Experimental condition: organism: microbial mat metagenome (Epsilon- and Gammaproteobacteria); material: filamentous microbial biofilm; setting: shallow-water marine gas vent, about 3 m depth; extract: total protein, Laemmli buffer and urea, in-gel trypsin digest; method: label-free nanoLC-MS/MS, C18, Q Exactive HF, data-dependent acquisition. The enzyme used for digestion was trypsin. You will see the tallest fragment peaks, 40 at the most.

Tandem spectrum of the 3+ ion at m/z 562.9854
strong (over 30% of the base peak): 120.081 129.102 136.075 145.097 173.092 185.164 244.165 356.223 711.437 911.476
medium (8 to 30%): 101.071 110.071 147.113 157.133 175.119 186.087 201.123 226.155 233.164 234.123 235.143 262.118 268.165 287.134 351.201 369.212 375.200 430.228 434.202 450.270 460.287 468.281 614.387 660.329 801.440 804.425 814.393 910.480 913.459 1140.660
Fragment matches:
y1 +K 147.113
y2 +P 244.165
y6 614.387
y7 +P 711.437
y7^2+ 356.223
y11 1140.660
b2 +TA 173.092
b3 +N 287.134
b4 +F 434.202
y1-H2O 129.102
y2-H2O 226.155
a2 145.097
int AN 186.087
int IS 201.123
int NF-CO 234.123
int NF 262.118
int PGI 268.165
int PGIT 369.212
int NFI 375.200
int SDKV 430.228
int PGITV 468.281
imm. F 120.081
First choice: TANFISDKVPGITVPK
Est. probability: 0.99
Competing matches: n/a
Modified residues: none
Chemical formula: C77H127N19O23
Matched intensity: 67%
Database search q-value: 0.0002
Order not shown by the fragments: T1-A2, S6-V9, G11-V14